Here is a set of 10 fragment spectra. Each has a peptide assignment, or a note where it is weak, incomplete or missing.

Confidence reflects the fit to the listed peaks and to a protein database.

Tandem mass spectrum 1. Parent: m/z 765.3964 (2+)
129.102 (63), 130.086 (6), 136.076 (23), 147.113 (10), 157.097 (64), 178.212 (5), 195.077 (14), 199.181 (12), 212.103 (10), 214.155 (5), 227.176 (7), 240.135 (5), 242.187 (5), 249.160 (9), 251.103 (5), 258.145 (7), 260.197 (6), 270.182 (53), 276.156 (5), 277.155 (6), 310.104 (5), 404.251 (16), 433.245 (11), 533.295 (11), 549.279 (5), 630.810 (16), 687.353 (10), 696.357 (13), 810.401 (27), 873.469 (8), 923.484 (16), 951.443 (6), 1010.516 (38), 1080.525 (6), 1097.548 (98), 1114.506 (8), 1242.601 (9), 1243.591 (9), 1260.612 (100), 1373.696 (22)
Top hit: (+42.01)-IIYSSLNYEKEK picked at isotope +1 - probable
Precursor neutral mass: 1528.778 Da (M+1 peak)
Assigned peaks: y1-H2O 129.10; y1-NH3 130.09; immonium Y 136.08; y1 147.11; int(IY-CO) 249.16; int(YS) 251.10; y2-H2O 258.15; y2 276.16; int(IY) 277.16; y3 404.25; y4 533.30; y9++ 549.28; y10++ 630.81; y11++ 687.35; y5 696.36; y6 810.40; y7 923.48; y8 1010.52; y9-NH3 1080.53; y9 1097.55; y10-H2O 1242.60; y10-NH3 1243.59; y10 1260.61; y11 1373.70

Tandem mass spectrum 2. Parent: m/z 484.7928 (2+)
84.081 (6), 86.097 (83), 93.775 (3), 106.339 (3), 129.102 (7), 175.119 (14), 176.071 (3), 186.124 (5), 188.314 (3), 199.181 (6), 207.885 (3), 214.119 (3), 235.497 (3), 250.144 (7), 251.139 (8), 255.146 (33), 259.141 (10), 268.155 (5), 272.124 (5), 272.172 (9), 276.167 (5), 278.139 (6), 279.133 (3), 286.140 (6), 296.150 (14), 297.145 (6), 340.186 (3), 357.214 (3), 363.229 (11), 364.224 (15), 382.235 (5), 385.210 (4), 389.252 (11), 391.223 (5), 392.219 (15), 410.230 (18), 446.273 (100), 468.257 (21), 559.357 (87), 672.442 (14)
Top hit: unidentified
Precursor neutral mass: 967.571 Da

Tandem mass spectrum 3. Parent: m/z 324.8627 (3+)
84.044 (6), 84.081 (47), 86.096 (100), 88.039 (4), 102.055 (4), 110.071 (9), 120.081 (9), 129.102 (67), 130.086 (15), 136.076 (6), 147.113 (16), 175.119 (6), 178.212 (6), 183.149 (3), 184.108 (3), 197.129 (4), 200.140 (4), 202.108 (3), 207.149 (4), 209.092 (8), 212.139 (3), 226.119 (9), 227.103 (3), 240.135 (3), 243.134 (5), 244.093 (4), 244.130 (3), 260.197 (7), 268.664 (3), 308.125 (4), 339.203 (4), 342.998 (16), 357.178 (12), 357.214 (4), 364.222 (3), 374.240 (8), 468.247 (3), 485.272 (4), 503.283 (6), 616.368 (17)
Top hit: KN(+0.98)ILSQIR - probable
Precursor neutral mass: 971.566 Da
Assigned peaks: immonium Q-NH3 84.04; immonium K-NH3 84.08; immonium L/I 86.10; y1 175.12; b2-H2O 226.12; b2-NH3 227.10; b2 244.13; b3-H2O 339.20; b3 357.21

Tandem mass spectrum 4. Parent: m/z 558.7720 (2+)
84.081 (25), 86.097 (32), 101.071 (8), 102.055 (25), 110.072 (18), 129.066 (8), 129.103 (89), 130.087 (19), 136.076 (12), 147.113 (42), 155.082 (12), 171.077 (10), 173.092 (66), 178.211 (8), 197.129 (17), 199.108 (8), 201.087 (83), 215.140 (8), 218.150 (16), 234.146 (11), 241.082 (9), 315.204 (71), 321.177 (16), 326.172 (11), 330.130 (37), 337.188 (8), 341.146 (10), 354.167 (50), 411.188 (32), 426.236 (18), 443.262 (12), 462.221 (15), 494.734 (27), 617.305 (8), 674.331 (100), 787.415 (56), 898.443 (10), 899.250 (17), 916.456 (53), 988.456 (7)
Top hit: KVS(+79.97)M(+15.99)N(+0.98)ISLK - uncertain / KVSM(+15.99)N(+0.98)IS(+79.97)LK - outside chance
Precursor neutral mass: 1115.529 Da
Assigned peaks (top candidate): immonium K-NH3 84.08; immonium L/I 86.10; y1-H2O 129.10; y1-NH3 130.09; y1 147.11; y8++ 494.73; y8 988.46

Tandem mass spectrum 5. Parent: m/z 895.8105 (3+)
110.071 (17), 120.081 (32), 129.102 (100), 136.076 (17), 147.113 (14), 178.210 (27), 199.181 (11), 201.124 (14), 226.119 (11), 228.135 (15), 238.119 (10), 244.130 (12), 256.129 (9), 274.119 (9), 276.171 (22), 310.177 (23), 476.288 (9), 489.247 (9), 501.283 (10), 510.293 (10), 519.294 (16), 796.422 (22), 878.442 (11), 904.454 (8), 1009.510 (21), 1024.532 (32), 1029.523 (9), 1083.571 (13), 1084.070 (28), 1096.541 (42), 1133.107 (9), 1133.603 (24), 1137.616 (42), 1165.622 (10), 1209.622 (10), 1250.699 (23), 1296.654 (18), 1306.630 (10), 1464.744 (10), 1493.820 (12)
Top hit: unassigned
Precursor neutral mass: 2684.410 Da

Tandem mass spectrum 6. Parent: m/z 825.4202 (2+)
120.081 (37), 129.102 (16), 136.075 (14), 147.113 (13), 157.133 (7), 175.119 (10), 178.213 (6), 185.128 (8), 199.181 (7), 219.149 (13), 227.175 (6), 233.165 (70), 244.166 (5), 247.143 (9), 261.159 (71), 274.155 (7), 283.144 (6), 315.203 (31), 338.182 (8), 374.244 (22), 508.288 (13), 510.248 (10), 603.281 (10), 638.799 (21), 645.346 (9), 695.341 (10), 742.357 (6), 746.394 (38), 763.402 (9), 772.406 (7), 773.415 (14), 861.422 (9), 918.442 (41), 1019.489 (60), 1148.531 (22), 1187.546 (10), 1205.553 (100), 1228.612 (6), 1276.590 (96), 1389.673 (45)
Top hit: unassigned
Precursor neutral mass: 1648.826 Da

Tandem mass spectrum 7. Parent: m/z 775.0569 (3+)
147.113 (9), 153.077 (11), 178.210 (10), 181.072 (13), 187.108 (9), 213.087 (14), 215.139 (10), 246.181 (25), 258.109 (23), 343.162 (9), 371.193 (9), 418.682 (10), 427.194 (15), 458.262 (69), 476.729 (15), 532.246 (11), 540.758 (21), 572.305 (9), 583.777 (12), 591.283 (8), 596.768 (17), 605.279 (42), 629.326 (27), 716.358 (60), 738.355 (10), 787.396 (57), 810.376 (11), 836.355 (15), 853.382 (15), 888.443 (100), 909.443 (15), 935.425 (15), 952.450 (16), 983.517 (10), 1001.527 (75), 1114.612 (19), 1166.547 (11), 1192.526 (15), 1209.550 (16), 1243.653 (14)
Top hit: (+42.01)-HSKDVQ(+0.98)DVQEILTASGNPDVK - probable
Precursor neutral mass: 2322.149 Da
Assigned peaks: y1 147.11; int(PD) 213.09; int(LT) 215.14; y2 246.18; int(QE) 258.11; int(DVQ) 343.16; int(QEI) 371.19; b7++ 427.19; y4 458.26; b8++ 476.73; b9++ 540.76; y5 572.31; b5-H2O 591.28; b10++ 605.28; y6 629.33; y7 716.36; y8 787.40; y9 888.44; y10-H2O 983.52; y10 1001.53; y11 1114.61; b10-NH3 1192.53; b10 1209.55; y12 1243.65

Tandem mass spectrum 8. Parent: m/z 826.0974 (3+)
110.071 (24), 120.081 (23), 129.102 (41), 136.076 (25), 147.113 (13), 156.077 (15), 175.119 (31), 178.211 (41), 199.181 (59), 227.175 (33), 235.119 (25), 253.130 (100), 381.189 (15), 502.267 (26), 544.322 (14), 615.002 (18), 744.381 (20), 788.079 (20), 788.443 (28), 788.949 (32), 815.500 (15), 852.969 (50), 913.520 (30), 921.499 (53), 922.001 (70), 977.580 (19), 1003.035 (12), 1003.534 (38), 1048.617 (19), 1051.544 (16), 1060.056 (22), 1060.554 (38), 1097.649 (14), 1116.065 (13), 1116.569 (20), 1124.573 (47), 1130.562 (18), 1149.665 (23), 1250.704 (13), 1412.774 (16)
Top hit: unidentified
Precursor neutral mass: 2475.270 Da

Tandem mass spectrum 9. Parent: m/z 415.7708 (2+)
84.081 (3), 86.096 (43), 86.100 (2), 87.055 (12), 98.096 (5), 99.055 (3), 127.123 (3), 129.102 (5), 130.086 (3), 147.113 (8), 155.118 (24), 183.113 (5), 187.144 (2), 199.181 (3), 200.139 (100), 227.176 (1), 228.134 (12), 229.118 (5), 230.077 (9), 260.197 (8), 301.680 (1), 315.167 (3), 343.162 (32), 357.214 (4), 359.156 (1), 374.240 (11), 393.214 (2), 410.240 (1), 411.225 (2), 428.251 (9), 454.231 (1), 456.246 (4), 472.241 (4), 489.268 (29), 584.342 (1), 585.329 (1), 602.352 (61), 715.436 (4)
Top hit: LGGN(+0.98)LLLK picked at isotope +2 - probable
Precursor neutral mass: 829.527 Da (M+2 peak)
Assigned peaks: immonium K-NH3 84.08; immonium L/I 86.10; y1-H2O 129.10; y1-NH3 130.09; y1 147.11; int(LL-CO) 199.18; a3 200.14; int(LL) 227.18; b3 228.13; int(N(+0.98)L) 229.12; int(GGN(+0.98)) 230.08; y2 260.20; a4 315.17; b4 343.16; a5 428.25; b5 456.25; y7 715.44

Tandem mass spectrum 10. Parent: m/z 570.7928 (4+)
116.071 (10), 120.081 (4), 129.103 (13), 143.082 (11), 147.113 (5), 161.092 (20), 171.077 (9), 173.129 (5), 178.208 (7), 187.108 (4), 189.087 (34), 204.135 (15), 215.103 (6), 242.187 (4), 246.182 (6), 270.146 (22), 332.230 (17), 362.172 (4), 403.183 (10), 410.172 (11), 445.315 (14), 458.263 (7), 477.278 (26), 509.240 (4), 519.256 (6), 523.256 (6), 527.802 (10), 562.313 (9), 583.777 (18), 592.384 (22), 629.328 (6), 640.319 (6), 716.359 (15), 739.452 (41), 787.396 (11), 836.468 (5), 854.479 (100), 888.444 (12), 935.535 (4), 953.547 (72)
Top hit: not identified
Precursor neutral mass: 2279.142 Da

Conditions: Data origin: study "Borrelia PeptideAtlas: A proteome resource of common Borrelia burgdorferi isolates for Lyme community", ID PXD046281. The sample comes from Borreliella burgdorferi.